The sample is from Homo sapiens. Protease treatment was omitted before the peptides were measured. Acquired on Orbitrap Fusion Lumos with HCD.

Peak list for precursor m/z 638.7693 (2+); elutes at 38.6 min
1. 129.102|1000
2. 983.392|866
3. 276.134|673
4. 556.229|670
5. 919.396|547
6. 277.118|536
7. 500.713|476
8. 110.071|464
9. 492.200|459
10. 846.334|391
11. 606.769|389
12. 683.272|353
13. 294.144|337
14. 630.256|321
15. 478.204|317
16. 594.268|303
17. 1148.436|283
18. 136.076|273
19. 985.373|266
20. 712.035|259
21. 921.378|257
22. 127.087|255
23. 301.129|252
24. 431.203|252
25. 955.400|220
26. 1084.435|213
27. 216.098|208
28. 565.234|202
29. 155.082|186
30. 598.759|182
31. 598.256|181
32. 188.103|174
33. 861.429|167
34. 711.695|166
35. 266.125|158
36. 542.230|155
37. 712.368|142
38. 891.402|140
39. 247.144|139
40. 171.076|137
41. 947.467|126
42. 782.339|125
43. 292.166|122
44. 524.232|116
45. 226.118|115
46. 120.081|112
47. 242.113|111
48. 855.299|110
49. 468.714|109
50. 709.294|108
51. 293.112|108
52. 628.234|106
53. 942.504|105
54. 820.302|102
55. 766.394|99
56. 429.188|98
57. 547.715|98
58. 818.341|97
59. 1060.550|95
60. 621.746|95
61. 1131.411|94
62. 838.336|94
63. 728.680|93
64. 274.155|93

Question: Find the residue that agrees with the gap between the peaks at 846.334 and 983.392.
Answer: Measured gap 137.058 versus residue mass 137.059: a match to histidine (H).

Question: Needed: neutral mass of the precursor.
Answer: 1275.524 Da, which is the difference m/z − 1.00728 multiplied by 2.

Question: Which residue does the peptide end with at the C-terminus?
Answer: Phenylalanine (F).

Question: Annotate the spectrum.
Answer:
294.14	y2
431.20	y3
594.27	y4
709.29	y5
838.34	y6
985.37	y7
1148.44	y8
292.17	b2
683.27	b5
846.33	b6
983.39	b7
492.20	b7++
556.23	b8++
276.13	y2-H2O
277.12	y2-NH3
921.38	y7-CH4SO
1084.44	y8-CH4SO
1131.41	y8-NH3
274.16	b2-H2O
782.34	b6-CH4SO
919.40	b7-CH4SO
547.72	b8-NH3++
818.34	a6
955.40	a7
606.77	precursor-CH4SO++
630.26	precursor-NH3++
266.13	HQ internal
301.13	YH internal
429.19	YHQ internal
110.07	imm. H
120.08	imm. F
136.08	imm. Y

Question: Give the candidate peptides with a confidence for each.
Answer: KYM(+15.99)EDYHQF - firm, 99%

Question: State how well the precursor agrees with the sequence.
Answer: Theoretical m/z = 638.7688, thus error = +0.8 ppm.

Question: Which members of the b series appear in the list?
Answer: b2, b5, b6, b7 and b8.